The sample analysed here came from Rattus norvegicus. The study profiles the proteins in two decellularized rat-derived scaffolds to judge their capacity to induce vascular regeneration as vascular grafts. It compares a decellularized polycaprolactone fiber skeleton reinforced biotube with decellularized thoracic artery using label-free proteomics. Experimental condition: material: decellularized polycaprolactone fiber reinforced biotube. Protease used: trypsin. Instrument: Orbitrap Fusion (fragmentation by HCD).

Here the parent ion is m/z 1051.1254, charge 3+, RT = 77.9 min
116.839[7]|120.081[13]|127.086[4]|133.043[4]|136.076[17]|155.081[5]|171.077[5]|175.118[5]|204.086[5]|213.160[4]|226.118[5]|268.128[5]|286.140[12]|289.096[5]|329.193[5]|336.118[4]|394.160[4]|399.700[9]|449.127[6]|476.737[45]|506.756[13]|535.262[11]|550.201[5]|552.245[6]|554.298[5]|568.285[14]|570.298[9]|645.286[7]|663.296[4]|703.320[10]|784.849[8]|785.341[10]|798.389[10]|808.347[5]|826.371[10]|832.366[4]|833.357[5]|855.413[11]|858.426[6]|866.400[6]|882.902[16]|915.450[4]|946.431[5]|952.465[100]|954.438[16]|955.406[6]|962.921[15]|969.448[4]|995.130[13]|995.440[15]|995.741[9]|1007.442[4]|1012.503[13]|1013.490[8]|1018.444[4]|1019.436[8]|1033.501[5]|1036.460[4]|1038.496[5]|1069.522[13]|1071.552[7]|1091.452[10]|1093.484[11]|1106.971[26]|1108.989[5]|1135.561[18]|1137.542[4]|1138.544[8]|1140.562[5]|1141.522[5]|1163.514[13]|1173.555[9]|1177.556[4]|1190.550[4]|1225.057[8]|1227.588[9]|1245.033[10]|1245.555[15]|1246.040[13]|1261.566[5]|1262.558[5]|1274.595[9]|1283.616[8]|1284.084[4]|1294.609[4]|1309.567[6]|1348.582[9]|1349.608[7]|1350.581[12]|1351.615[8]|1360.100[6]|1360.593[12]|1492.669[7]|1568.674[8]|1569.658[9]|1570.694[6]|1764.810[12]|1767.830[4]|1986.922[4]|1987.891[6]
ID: GDIFTEYIC(cam)QC(cam)PVGYSGIHC(cam)ELGC(cam)STK [99%]
Calculated mass: 3150.3555 Da | Precursor mass error: -0.4 ppm | Matched intensity: 28% | Bond coverage: 13 of 26 | Source protein: Lactadherin (Mfge8, P70490) | Taxon: Rattus norvegicus | Residues the ladder does not order: G1-I3, C9-Q10, P12-V13, G14-Y15, G17-I18, H19-L22, G23-K27
Interpreted peaks:
120.08 → immonium F
133.04 → immonium C(cam)
136.08 → immonium Y
268.13 → b3-H2O
286.14 → b3
394.16 → int. TEY
449.13 → int. C(cam)QC(cam)
552.25 → y5
645.29 → b6-H2O
663.30 → b6
784.85 → y14^2+
808.35 → b7-H2O
826.37 → b7
882.90 → y16^2+
962.92 → y17^2+
1018.44 → y18-NH3^2+
1091.45 → y9
1106.97 → y19^2+
1163.51 → y20^2+
1245.03 → y21^2+
1261.57 → y11
1262.56 → y11 M+1
1309.57 → y22^2+
1348.58 → y12
1360.10 → y23^2+
1360.59 → y23^2+ M+1
1568.67 → y14
1764.81 → y16